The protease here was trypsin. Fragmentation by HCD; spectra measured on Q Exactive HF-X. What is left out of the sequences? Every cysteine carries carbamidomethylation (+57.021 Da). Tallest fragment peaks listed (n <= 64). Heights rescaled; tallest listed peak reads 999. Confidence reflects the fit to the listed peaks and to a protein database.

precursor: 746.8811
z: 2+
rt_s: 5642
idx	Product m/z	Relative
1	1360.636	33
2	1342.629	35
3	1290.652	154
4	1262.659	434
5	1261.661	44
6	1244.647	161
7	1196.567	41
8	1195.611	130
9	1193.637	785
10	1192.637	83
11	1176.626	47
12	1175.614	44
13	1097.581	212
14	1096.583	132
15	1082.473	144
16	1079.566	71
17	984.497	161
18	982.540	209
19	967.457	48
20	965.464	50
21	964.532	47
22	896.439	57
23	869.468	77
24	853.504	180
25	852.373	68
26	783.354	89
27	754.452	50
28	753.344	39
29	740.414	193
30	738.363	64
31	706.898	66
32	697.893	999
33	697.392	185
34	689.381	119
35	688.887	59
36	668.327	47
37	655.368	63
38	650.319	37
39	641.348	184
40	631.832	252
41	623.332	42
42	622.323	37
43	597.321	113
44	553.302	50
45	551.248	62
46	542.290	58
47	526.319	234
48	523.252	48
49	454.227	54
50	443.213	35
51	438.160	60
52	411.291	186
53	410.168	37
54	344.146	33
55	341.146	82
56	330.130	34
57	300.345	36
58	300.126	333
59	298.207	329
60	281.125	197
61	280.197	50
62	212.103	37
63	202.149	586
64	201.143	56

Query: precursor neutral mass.
A neutral mass of 1491.748 Da follows from (m/z − 1.00728) × 2.

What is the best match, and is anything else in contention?
K[Label:2H(4)]S[Phospho]PNELVDDLFK[Label:2H(4)] [confident, 99%]

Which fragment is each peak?
202.149 [b2-H3PO4+] | 212.103 [internal PN] | 280.197 [y2-H2O+] | 298.207 [y2+] | 300.126 [b2+] | 330.130 [internal VDD] | 341.146 [internal PNE] | 344.146 [internal DDL] | 411.291 [y3+] | 443.213 [internal LVDD] | 454.227 [internal PNEL] | 526.319 [y4+] | 542.290 [b5-H3PO4+] | 553.302 [internal PNELV] | 597.321 [y10++] | 623.332 [y5-H2O+] | 631.832 [y11-H3PO4++] | 641.348 [y5+] | 655.368 [b6-H3PO4+] | 668.327 [internal PNELVD] | 697.893 [p-H3PO4++] | 738.363 [p-NH3++] | 740.414 [y6+] | 753.344 [b6+] | 853.504 [y7+] | 869.468 [b8-H3PO4+] | 964.532 [y8-H2O+] | 982.540 [y8+] | 984.497 [b9-H3PO4+] | 1079.566 [y9-NH3+] | 1082.473 [b9+] | 1096.583 [y9+] | 1097.581 [b10-H3PO4+] | 1193.637 [y10+] | 1244.647 [b11-H3PO4+] | 1262.659 [y11-H3PO4+] | 1342.629 [b11+] | 1360.636 [y11+]

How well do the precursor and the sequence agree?
Expected m/z 746.8804; deviation +1.0 ppm.